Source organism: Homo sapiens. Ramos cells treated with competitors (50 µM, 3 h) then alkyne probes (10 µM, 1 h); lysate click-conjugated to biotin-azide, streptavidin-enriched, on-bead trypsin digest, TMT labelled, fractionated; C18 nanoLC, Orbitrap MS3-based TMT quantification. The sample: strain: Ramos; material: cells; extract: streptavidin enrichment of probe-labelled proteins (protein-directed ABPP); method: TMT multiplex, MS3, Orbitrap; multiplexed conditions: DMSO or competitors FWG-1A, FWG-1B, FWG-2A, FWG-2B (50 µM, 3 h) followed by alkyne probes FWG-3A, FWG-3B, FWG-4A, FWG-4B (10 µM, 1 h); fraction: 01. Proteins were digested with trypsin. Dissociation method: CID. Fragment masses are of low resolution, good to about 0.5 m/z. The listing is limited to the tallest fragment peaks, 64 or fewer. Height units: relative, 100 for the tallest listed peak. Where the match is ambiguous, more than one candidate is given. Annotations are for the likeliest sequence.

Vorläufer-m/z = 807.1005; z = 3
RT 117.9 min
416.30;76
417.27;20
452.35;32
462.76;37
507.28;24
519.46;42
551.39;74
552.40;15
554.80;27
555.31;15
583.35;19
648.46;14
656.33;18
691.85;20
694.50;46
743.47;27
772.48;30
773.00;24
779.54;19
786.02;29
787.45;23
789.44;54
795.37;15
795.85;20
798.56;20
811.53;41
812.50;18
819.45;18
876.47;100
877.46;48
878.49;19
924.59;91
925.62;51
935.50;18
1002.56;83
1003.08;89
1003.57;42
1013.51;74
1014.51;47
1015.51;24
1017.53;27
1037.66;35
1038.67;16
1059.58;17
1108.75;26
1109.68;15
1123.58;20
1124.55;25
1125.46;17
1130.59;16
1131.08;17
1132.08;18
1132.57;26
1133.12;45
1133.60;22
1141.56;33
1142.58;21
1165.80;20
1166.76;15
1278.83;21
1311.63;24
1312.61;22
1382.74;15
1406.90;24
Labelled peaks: 416.30: y4 | 819.45: y7 | 876.47: y8 | 1013.51: y9 | 507.28: y9²⁺ | 1141.56: y10 | 1311.63: y12 | 656.33: y12²⁺ | 1382.74: y13 | 691.85: y13²⁺ | 452.35: b1 | 551.39: b2 | 648.46: b3 | 811.53: b4 | 924.59: b5 | 1037.66: b6 | 1108.75: b7 | 1165.80: b8 | 1278.83: b9 | 1406.90: b10 | 772.48: b11²⁺ | 1002.56: b15²⁺ | 1124.55: y10-NH3 | 1123.58: b18²⁺ or y10-H2O | 417.27: y4 M+1 | 552.40: b2 M+1 | 812.50: b4 M+1 | 877.46: y8 M+1 | 925.62: b5 M+1 | 1014.51: y9 M+1 | 1038.67: b6 M+1 | 1109.68: b7 M+1 | 1125.46: y10-NH3 M+1 | 1142.58: y10 M+1 | 1166.76: b8 M+1 | 1312.61: y12 M+1
Best match: (tmtpro)-FVPYLIAGIQHGC(cam)QDIGAR, 99%
PTMs: a TMTpro tag on the N-terminus and carbamidomethylation on C13; Elemental formula: C103[13C]7H172N28[15N]2O29S; Calculated monoisotopic mass: 2418.2803 Da; Precursor neutral mass: 2418.280 Da; Order not shown by the fragments: C13-D15, I16-R19